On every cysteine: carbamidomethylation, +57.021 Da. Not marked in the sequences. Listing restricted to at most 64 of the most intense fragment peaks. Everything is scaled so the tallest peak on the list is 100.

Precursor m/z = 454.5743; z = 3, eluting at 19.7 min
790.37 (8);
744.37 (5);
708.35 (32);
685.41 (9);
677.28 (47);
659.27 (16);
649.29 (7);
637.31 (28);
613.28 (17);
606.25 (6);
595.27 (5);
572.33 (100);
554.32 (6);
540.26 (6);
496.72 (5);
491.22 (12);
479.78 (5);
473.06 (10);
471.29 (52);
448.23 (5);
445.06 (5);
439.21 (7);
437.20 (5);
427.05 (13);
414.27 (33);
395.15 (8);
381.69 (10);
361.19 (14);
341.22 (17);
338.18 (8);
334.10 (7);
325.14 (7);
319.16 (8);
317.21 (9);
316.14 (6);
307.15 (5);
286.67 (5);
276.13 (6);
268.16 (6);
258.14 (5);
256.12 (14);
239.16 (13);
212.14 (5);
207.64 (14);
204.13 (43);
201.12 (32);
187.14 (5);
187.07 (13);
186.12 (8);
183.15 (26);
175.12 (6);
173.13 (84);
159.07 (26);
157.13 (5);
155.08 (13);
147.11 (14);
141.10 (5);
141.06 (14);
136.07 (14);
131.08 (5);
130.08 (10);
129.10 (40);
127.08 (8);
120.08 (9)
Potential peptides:
- GEM(+15.99)KGSAITGPIGK | 99%
Modified residues: oxidation on M3 | Formula: C57H100N16O20S | Intensity explained: 55% | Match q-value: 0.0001 | Residues the ladder does not order: G1-E2, K4-S6
Ion assignments:
- 127.08: internal GP-28
- 129.10: y1-18
- 130.08: y1-17
- 147.11: y1
- 155.08: internal GP
- 159.07: a2
- 186.12: y2-18
- 187.07: b2
- 204.13: y2
- 207.64: y4^2
- 256.12: internal TGP
- 268.16: internal GPI
- 276.13: internal M(+15.99)K
- 286.67: y6^2
- 317.21: y3
- 334.10: b3
- 414.27: y4
- 437.20: b9-18^2
- 471.29: y5
- 554.32: y6-18
- 572.33: y6
- 606.25: b6
- 613.28: b7-64
- 649.29: a7
- 659.27: b7-18
- 677.28: b7
- 685.41: y7
- 790.37: b8
Likely interfering peptide: SLAPTYEK, charge 2, m/z 454.74; its peaks: b2 201.12, y3 439.21, y4 540.26, y5 637.31, y6 708.35

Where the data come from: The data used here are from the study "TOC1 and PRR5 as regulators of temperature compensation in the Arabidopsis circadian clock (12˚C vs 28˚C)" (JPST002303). In terms of species, the sample is from Arabidopsis thaliana. The protease used was trypsin. Which instrument and fragmentation? Orbitrap Exploris 480 and HCD.